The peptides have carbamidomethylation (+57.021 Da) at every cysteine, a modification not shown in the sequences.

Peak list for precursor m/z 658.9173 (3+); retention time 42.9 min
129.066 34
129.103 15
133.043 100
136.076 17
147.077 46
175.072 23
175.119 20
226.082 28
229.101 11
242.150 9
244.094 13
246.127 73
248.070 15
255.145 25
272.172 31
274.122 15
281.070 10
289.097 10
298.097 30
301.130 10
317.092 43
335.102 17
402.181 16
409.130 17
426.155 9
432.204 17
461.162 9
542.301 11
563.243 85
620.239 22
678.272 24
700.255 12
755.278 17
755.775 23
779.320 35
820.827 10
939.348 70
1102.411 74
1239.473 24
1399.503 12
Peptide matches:
- SSCIQCHYCTDMCPR: 0.99
Theoretical neutral mass: 1973.7311 Da; Mass error: -0.5 ppm; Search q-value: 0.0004; Neutral mass: 1973.730 Da; Residues whose order the peaks leave open: I4-Q5
Fragment ions: 175.119: y1 | 272.172: y2 | 432.204: y3 | 563.243: y4 | 678.272: y5 | 779.320: y6 | 939.348: y7 | 1102.411: y8 | 1239.473: y9 | 620.239: y9++ | 1399.503: y10 | 700.255: y10++ | 820.827: y12++ | 175.072: b2 | 335.102: b3 | 255.145: y2-NH3 | 755.278: y11-H2O++ | 755.775: y11-NH3++ | 317.092: b3-H2O | 147.077: a2 | 242.150: internal IQ | 246.127: internal CI-CO | 248.070: internal SC | 274.122: internal CI | 289.097: internal QC | 298.097: internal CH | 301.130: internal HY | 402.181: internal CIQ | 426.155: internal QCH | 461.162: internal CHY | 133.043: Imm-C(cam) | 136.076: Imm-Y

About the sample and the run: Conditions of this sample: organism: Clostridium kluyveri-dominated enrichment culture; material: cell pellet; medium: mineral medium. Protein digestion was performed with trypsin. MS/MS on Q Exactive, fragmentation by HCD.